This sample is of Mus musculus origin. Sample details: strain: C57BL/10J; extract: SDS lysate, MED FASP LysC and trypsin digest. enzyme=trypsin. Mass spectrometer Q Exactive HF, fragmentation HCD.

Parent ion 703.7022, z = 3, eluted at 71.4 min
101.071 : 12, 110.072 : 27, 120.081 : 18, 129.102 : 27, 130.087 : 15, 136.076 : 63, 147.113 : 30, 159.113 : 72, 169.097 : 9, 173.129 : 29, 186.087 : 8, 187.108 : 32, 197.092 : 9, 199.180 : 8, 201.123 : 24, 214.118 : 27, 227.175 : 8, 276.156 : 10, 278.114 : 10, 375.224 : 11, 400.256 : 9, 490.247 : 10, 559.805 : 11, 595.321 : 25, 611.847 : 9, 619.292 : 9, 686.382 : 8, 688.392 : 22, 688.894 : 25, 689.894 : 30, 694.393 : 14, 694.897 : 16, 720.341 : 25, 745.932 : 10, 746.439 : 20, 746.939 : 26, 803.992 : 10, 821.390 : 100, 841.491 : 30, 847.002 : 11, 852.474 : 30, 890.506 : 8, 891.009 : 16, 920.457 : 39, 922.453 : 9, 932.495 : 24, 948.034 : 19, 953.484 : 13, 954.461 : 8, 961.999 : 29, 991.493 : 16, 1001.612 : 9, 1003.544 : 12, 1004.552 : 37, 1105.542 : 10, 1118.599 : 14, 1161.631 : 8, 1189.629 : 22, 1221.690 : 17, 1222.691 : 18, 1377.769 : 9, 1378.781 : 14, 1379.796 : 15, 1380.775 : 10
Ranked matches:
#1 SVGGIRASLYNAVTTEDVEK (99%)
PTMs: none
Chemical formula: C90H149N25O33
Theoretical neutral mass: 2108.0750 Da
Precursor error: +4.6 ppm
Intensity explained: 60%
Backbone bonds with an ion: 12 of 19
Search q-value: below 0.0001
Protein: Phosphoserine aminotransferase (Psat1, Q99K85)
Taxon: Mus musculus
Observed mass: 2108.085 Da
Order not fixed by the main ion series: S1-V2, G3-L9
Ion assignments:
101.071 : 12 = ?, 110.072 : 27 = ?, 120.081 : 18 = ?, 129.102 : 27 = y1-H2O, 130.087 : 15 = y1-NH3, 136.076 : 63 = imm Y, 147.113 : 30 = y1, 159.113 : 72 = a2, 169.097 : 9 = b2-H2O, 173.129 : 29 = int. SL-CO, 186.087 : 8 = int. NA, 187.108 : 32 = b2, 197.092 : 9 = ?, 199.180 : 8 = ?, 201.123 : 24 = int. SL, 214.118 : 27 = int. VGG, 227.175 : 8 = ?, 276.156 : 10 = y2, 278.114 : 10 = int. YN, 375.224 : 11 = y3, 400.256 : 9 = ?, 490.247 : 10 = y4, 559.805 : 11 = b11++, 595.321 : 25 = b12++, 611.847 : 9 = ?, 619.292 : 9 = y5, 686.382 : 8 = ?, 688.392 : 22 = ?, 688.894 : 25 = ?, 689.894 : 30 = ?, 694.393 : 14 = ?, 694.897 : 16 = ?, 720.341 : 25 = y6, 745.932 : 10 = ?, 746.439 : 20 = ?, 746.939 : 26 = ?, 803.992 : 10 = ?, 821.390 : 100 = y7, 841.491 : 30 = b9, 847.002 : 11 = ?, 852.474 : 30 = ?, 890.506 : 8 = ?, 891.009 : 16 = ?, 920.457 : 39 = y8, 922.453 : 9 = ?, 932.495 : 24 = ?, 948.034 : 19 = ?, 953.484 : 13 = y18-NH3++, 954.461 : 8 = ?, 961.999 : 29 = y18++, 991.493 : 16 = y9, 1001.612 : 9 = ?, 1003.544 : 12 = ?, 1004.552 : 37 = b10, 1105.542 : 10 = y10, 1118.599 : 14 = b11, 1161.631 : 8 = a12, 1189.629 : 22 = b12, 1221.690 : 17 = ?, 1222.691 : 18 = ?, 1377.769 : 9 = ?, 1378.781 : 14 = ?, 1379.796 : 15 = ?, 1380.775 : 10 = ?